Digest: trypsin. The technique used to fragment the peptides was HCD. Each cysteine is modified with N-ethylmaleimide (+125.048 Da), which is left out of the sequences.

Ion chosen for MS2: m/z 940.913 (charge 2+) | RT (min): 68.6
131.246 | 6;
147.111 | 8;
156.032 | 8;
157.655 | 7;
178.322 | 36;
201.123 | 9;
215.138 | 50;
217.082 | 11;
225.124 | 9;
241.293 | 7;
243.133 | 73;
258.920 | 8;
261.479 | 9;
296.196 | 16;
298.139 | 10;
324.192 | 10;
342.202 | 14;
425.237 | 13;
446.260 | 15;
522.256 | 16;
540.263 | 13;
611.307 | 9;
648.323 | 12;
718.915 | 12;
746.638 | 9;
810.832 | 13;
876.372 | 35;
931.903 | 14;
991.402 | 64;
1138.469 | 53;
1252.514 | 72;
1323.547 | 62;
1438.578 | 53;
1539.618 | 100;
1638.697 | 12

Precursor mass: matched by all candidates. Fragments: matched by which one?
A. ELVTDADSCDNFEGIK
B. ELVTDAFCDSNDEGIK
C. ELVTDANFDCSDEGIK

Result: C, ELVTDANFDCSDEGIK. b and y ions that find a matching peak: 9 for A, 9 for B and 13 for C.

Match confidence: 99%
Peaks accounted for:
147.11 → y1
201.12 → internal VT
215.14 → a2
217.08 → internal TD
225.12 → b2-H2O
243.13 → b2
324.19 → b3-H2O
342.20 → b3
425.24 → b4-H2O
446.26 → y4
540.26 → b5-H2O
611.31 → b6-H2O
648.32 → y6
810.83 → y14-H2O²⁺
876.37 → y7
931.90 → parent-H2O²⁺
991.40 → y8
1138.47 → y9
1252.51 → y10
1323.55 → y11
1438.58 → y12
1539.62 → y13
1638.70 → y14